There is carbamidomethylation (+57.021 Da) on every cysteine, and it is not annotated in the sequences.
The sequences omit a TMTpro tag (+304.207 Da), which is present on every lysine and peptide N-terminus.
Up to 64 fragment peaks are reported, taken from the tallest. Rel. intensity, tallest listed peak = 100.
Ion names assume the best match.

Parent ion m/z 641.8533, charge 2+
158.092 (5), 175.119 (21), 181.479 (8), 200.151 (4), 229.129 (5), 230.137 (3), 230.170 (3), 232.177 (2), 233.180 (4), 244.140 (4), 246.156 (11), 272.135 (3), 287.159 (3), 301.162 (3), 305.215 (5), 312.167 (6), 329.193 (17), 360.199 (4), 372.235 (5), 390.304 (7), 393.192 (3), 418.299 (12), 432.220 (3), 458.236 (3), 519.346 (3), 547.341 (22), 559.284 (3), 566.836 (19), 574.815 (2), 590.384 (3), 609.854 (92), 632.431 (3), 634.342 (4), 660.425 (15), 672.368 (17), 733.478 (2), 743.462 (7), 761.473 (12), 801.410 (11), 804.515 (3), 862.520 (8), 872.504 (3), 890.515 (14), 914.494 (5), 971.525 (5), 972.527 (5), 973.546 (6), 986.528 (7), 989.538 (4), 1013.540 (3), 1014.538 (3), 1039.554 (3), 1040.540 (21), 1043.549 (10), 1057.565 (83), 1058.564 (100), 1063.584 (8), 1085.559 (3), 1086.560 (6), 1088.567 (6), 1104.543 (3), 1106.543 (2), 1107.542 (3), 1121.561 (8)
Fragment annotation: 175.12 (y1 +R) | 246.16 (y2 +A) | 393.19 (y3 +M(ox)) | 418.30 (b1 +L) | 547.34 (b2 +E) | 660.43 (b3 +L) | 761.47 (b4 +T) | 890.52 (b5 +E) | 158.09 (y1-NH3) | 229.13 (y2-NH3) | 329.19 (y3-CH4SO) | 458.24 (y4-CH4SO) | 559.28 (y5-CH4SO) | 672.37 (y6-CH4SO) | 801.41 (y7-CH4SO) | 743.46 (b4-H2O) | 872.50 (b5-H2O) | 973.55 (b6-CH4SO) | 390.30 (a1) | 519.35 (a2) | 632.43 (a3) | 733.48 (a4) | 862.52 (a5) | 609.85 (p-CH4SO²⁺) | 305.22 (cleaved tag)
Best hit: LELTEM(ox)AR
Match confidence: 99%
Molecular formula: C48[13C]7H96N12[15N]2O18S; Theoretical neutral mass: 1281.6923 Da; Cleavages seen: 7 of 7; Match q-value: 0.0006; Residues whose order the peaks leave open: none

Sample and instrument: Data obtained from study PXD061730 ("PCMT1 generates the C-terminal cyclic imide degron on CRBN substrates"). The study's record names Homo sapiens and Mus musculus. Urea lysis, reduction and alkylation, methanol-chloroform precipitation, Lys-C/trypsin digestion, TMTpro 16-plex labelling, high-pH reverse-phase fractionation into 20 pooled fractions, LC-MS/MS on an Orbitrap Eclipse. Sample details: run type: fraction series; material: hippocampus; tmt channels: wild type and Crbn knockout mice (4 each); fraction: 4. The enzyme used for digestion was trypsin. Fragmentation by HCD; spectra measured on Orbitrap Eclipse.